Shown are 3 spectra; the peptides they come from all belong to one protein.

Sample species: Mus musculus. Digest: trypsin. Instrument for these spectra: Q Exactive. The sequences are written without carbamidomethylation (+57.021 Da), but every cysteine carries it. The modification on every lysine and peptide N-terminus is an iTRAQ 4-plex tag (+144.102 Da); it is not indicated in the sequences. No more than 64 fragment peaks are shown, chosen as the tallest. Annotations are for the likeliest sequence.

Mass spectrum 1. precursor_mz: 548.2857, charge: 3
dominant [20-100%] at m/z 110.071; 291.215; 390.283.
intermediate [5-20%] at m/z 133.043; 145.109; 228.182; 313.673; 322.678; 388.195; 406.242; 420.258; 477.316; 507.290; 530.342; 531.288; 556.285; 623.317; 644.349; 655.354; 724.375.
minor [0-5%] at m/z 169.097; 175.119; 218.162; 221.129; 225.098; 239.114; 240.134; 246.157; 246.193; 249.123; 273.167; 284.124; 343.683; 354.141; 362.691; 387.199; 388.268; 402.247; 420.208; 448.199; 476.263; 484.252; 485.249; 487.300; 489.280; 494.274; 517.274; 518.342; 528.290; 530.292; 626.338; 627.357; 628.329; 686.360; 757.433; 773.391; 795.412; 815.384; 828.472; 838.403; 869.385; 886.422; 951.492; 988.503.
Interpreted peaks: 110.07 imm(H) | 133.04 imm(C(cam)) | 145.11 cleaved tag | 169.10 int(PA) | 239.11 int(HT) | 273.17 b1+ | 284.12 int(DPA) | 291.22 y1+ | 313.67 y4-H2O++ | 322.68 y4++ | 354.14 int(HTD) | 388.20 b2+ | 406.24 y2+ | 485.25 b3+ | 489.28 y3-H2O+ | 507.29 y3+ | 528.29 a4+ | 556.29 b4+ | 626.34 y4-H2O+ | 627.36 a5+ | 628.33 y10++ | 644.35 y4+ | 655.35 b5+ | 757.43 y5+ | 815.38 b6+ | 828.47 y6+ | 886.42 b7+ | 988.50 y7+
Suggested sequence: QDPAVCALHTDK (0.99)

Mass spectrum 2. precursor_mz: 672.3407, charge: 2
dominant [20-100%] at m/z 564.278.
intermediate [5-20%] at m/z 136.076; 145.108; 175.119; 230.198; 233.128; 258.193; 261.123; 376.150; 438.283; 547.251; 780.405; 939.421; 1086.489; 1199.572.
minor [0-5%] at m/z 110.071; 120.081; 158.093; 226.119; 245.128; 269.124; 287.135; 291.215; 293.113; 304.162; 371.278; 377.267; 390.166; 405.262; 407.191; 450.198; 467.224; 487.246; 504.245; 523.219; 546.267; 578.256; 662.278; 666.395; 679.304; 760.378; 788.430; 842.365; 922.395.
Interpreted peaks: 120.08 imm(F) | 136.08 imm(Y) | 145.11 cleaved tag | 158.09 y1-NH3+ | 175.12 y1+ | 230.20 a1+ | 233.13 int(PY-CO) | 245.13 int(FP) | 258.19 b1+ | 261.12 int(PY) | 287.14 y2-NH3+ | 293.11 int(YE) | 304.16 y2+ | 376.15 int(PYD) | 377.27 a2+ | 390.17 int(PYE) | 405.26 b2+ | 450.20 y3-NH3+ | 467.22 y3+ | 523.22 int(FPYD) | 546.27 y4-H2O+ | 547.25 y4-NH3+ | 564.28 y4+ | 662.28 y5-NH3+ | 679.30 y5+ | 780.41 b5+ | 842.37 y6+ | 922.40 y7-NH3+ | 939.42 y7+ | 1086.49 y8+
Suggested sequence: LFPYDPYER (0.99)

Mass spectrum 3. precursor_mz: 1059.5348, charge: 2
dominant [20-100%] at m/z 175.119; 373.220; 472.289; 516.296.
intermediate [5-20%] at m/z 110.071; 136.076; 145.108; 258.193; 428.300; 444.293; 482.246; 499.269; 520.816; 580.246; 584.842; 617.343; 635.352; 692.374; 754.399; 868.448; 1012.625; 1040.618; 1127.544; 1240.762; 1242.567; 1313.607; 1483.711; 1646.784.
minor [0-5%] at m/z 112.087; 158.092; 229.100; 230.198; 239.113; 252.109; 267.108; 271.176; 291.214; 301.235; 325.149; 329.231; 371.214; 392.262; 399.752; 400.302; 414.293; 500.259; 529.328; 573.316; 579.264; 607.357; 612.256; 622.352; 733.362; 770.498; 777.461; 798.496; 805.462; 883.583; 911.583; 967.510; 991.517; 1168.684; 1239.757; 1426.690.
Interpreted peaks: 110.07 imm(H) | 112.09 imm(R-NH3) | 136.08 imm(Y) | 145.11 cleaved tag | 158.09 y1-NH3+ | 175.12 y1+ | 229.10 int(PM) | 230.20 a1+ | 239.11 int(HT) | 252.11 int(NH) | 258.19 b1+ | 271.18 y2-NH3+ | 373.22 b2+ | 444.29 a3+ | 472.29 b3+ | 499.27 y4-NH3+ | 516.30 y4+ | 607.36 a4+ | 617.34 y5+ | 635.35 b4+ | 692.37 b5+ | 733.36 y13-H2O++ | 754.40 y6+ | 777.46 a6+ | 805.46 b6+ | 868.45 y7+ | 967.51 y8+ | 991.52 b8+ | 1127.54 y9+ | 1242.57 y10+ | 1313.61 y11+ | 1426.69 y12+ | 1483.71 y13+ | 1646.78 y14+
Suggested sequence: LDVYGLADCVNHTPMLR (0.99)

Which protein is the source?
Glutathione S-transferase omega-2 (Gsto2, Q8K2Q2).

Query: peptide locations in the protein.
LFPYDPYER (102-110), LDVYGLADCVNHTPMLR (185-201), QDPAVCALHTDK (209-220).

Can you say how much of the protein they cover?
The covered part amounts to 38 of 248 residues (15%).